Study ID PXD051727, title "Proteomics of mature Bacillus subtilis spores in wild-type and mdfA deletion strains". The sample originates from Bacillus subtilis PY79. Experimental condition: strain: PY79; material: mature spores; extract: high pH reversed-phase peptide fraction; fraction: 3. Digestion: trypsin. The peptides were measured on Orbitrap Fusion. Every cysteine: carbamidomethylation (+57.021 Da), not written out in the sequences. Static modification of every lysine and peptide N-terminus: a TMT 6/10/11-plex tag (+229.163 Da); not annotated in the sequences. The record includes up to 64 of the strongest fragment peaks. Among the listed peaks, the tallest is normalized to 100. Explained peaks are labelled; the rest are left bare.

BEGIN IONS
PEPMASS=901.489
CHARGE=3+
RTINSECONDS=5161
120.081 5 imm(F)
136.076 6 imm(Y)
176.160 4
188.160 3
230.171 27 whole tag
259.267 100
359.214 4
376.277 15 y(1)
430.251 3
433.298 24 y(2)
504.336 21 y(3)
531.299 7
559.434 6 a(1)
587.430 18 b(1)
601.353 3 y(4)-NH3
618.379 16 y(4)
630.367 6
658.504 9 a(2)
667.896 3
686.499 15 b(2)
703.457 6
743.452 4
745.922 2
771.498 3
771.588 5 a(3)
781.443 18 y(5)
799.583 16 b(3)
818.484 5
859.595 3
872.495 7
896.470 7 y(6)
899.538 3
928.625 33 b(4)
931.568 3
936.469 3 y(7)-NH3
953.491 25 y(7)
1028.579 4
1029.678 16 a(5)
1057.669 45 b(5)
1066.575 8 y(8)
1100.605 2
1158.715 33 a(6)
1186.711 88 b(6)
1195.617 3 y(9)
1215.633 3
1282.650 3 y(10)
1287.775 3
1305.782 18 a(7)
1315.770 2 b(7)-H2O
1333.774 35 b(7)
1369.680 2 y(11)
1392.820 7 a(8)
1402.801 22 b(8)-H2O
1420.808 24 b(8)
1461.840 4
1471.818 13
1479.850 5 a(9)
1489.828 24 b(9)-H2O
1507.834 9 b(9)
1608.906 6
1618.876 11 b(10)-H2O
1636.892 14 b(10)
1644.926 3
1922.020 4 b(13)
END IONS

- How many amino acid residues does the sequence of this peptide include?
  The peptide has 18 residues.

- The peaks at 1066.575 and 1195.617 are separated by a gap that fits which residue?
  The gap is 129.042, which matches glutamate (E), residue mass 129.043.

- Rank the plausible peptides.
  KVLEEEFSSELGDYNAGK (99%)

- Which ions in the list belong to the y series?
  y1, y2, y3, y4, y5, y6, y7, y8, y9, y10 and y11.

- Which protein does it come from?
  Uncharacterized protein YkzE (ykzE, O31659), residues 20 to 37.

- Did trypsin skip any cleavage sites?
  The number of missed sites is 1: after K1.

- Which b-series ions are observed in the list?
  b1, b2, b3, b4, b5, b6, b7, b8, b9, b10 and b13.